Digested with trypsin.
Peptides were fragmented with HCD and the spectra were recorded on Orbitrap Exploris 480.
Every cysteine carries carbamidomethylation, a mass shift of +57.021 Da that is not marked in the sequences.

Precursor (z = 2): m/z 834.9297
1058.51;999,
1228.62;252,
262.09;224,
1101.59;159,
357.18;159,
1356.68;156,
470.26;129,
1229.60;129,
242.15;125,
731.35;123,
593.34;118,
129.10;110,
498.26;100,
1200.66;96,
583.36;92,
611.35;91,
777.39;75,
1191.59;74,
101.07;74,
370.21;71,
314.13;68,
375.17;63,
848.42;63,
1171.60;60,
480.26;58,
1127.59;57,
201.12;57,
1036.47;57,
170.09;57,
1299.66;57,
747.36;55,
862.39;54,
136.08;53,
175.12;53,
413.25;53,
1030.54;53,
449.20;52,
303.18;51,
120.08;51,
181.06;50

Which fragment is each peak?
- y1, 175.12
- y3, 303.18
- y7, 747.36
- y8, 862.39
- y10, 1058.51
- y11, 1171.60
- y12, 1228.62
- y13, 1299.66
- y14, 1356.68
- b3, 242.15
- b5, 370.21
- b7, 498.26
- b8, 611.35
- b7-H2O, 480.26
- b8-H2O, 593.34
- a2, 101.07
- a8, 583.36

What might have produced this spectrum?
GALAGAGLPVDDLTDAGR
Conf.: confident
Runners-up: none in contention
Apparently also in the isolation window: DLQIVAQESAIAVANK (2+, m/z 835.46): b3 357.18, b4 470.26, y11 1101.59, y12 1200.66